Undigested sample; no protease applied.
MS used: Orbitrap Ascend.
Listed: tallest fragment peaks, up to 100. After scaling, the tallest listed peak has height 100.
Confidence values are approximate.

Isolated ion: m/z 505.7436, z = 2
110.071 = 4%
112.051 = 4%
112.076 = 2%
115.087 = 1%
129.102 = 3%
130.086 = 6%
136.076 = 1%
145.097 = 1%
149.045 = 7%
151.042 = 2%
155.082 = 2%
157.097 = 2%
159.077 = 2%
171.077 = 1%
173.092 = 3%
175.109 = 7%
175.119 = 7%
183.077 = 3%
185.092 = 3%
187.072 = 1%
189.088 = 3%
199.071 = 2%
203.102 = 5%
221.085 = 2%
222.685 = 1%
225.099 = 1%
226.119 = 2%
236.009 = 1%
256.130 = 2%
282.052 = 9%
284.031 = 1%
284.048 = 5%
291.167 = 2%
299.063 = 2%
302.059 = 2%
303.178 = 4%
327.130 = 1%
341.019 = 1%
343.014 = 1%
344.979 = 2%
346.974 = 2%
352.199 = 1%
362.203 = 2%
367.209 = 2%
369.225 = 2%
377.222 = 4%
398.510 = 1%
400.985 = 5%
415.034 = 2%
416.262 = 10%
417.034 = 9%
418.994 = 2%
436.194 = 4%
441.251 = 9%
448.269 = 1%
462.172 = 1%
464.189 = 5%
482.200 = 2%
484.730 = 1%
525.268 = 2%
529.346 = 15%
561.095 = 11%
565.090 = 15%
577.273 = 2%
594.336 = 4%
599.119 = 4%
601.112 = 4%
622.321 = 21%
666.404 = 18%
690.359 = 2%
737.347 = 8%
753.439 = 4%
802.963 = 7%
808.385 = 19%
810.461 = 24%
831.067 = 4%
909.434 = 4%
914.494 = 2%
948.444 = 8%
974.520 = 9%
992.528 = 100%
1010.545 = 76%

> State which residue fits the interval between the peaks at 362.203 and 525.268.
Peak-to-peak difference 163.065; matches tyrosine (Y), residue mass 163.063.

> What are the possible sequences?
TTADPYASGK
Match probability: 99%
Other possibilities: none

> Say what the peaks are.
[(129.102, "y1-H2O"), (130.086, "y1-NH3"), (136.076, "imm(Y)"), (175.109, "a2"), (185.092, "b2-H2O"), (203.102, "b2"), (256.130, "b3-H2O"), (291.167, "y3"), (362.203, "y4"), (525.268, "y5"), (622.321, "y6"), (737.347, "y7"), (808.385, "y8"), (909.434, "y9")]